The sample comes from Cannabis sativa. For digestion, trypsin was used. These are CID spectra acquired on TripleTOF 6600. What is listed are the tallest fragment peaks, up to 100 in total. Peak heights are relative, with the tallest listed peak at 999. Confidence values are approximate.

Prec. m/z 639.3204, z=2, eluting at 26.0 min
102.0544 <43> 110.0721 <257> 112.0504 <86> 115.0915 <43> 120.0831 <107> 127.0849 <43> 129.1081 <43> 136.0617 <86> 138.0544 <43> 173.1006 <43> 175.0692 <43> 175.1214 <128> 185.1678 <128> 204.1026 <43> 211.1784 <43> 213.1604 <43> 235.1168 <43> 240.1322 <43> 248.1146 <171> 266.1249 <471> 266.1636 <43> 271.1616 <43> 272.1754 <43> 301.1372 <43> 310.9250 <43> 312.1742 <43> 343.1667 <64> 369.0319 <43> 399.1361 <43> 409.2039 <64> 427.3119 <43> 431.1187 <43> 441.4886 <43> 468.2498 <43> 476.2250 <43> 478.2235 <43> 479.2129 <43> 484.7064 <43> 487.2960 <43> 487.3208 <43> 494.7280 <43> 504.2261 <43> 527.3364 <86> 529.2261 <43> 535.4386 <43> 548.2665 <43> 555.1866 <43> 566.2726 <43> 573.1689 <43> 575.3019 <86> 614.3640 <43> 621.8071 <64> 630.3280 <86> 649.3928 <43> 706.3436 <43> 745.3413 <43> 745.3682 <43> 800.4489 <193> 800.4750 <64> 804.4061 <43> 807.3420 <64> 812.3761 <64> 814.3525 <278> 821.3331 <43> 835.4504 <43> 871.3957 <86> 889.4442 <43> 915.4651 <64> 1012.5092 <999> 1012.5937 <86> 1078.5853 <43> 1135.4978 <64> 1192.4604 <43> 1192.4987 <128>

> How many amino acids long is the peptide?
The peptide has 12 residues.

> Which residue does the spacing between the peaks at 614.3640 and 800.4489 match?
Observed 186.0849, residue mass 186.0793, matched to tryptophan (W).

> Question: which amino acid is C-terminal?
Arginine (R)

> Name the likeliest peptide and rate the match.
GAHPDWSPAAIR
Probability: 0.90
Other possibilities: n/a

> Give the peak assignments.
110.0721 = H immonium; 175.1214 = y_1; 248.1146 = b_3-H2O; 266.1249 = b_3; 527.3364 = y_5; 575.3019 = y_10(2+); 614.3640 = y_6; 630.3280 = precursor-H2O(2+); 800.4489 = y_7; 915.4651 = y_8; 1012.5092 = y_9

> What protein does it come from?
Subtilisin-like protease SBT1.7 (LOC115712746, A0A803PEH3), residues 555 to 566; it is shared, with other genes numbering 1.

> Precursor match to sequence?
We calculate m/z 639.3229, so the error is -3.9 ppm.